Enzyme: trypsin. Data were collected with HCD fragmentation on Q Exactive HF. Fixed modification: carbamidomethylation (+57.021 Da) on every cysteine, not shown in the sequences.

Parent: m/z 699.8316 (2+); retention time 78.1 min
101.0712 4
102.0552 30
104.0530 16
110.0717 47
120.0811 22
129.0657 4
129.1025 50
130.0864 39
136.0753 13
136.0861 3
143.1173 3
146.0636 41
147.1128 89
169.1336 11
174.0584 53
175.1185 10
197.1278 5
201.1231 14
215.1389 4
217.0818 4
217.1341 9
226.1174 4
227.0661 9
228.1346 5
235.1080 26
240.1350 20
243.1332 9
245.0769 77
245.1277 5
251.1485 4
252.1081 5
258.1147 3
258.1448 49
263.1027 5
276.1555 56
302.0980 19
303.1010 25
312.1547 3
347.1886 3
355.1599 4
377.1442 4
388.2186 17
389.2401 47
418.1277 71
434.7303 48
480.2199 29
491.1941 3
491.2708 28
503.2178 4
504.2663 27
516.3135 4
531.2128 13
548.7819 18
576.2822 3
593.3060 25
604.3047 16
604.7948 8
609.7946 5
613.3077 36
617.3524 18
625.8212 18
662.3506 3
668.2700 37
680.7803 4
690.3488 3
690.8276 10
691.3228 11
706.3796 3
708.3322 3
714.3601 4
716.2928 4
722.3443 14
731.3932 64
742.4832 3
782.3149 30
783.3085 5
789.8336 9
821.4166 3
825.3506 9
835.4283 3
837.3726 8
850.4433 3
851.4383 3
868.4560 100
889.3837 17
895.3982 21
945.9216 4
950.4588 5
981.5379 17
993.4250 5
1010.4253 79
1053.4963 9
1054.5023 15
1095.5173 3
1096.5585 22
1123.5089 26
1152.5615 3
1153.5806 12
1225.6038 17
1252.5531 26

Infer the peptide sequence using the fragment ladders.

The precursor m/z of 699.8316 at charge 2+ translates to a neutral mass of 1397.649 Da.

y series read C-terminus first; origin at water plus a proton (19.018):
y1 147.1128: +128.0950 = K
y2 276.1555: +129.0427 = E
y3 389.2401: +113.0846 = L/I
y4 504.2663: +115.0262 = D
y5 617.3524: +113.0861 = L/I
y6 731.3932: +114.0408 = N
y7 868.4560: +137.0628 = H
y8 981.5379: +113.0819 = L/I
y9 1096.5585: +115.0206 = D
y10 1225.6038: +129.0453 = E
From the last y ion to the intact peptide (MH+): 173.05 = M with the terminal +42.01

Start at 1.007 (a proton) and follow the b series from the N-terminus:
b1 174.0584: +173.0511 = M with the terminal +42.01
b2 303.1010: +129.0426 = E
b3 418.1277: +115.0267 = D
b4 531.2128: +113.0851 = L/I
b5 668.2700: +137.0572 = H
b6 782.3149: +114.0449 = N
b7 895.3982: +113.0833 = L/I
b8 1010.4253: +115.0271 = D
b9 1123.5089: +113.0836 = L/I
b10 1252.5531: +129.0442 = E
Final b -> MH+ less water: 128.09 = K

The peptide [+42.0106]-MEDIHNLDIEK is the match, with a theoretical mass of 1397.650 Da. Note that the steps do not separate L from I.

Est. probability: 99%
Assignments: y1 = 147.1128, y2 = 276.1555, y3 = 389.2401, y4 = 504.2663, y5 = 617.3524, y6 = 731.3932, y7 = 868.4560, y7²⁺ = 434.7303, y8 = 981.5379, y8²⁺ = 491.2708, y9 = 1096.5585, y9²⁺ = 548.7819, y10 = 1225.6038, y10²⁺ = 613.3077, b1 = 174.0584, b2 = 303.1010, b3 = 418.1277, b4 = 531.2128, b5 = 668.2700, b6 = 782.3149, b7 = 895.3982, b8 = 1010.4253, b9 = 1123.5089, b10 = 1252.5531, y1-H2O = 129.1025, y1-NH3 = 130.0864, y2-H2O = 258.1448, y6-NH3 = 714.3601, y7-H2O = 850.4433, y10-H2O²⁺ = 604.3047, y10-NH3²⁺ = 604.7948, a1 = 146.0636, a4 = 503.2178, a9 = 1095.5173, p-H2O²⁺ = 690.8276, p-NH3²⁺ = 691.3228, internal IE-CO = 215.1389, internal ED-CO = 217.0818, internal ED-H2O = 227.0661, internal NL = 228.1346, internal IE = 243.1332, internal ED = 245.0769, internal IH = 251.1485, internal HN = 252.1081, internal DIHN = 480.2199, imm E = 102.0552, imm M = 104.0530, imm H = 110.0717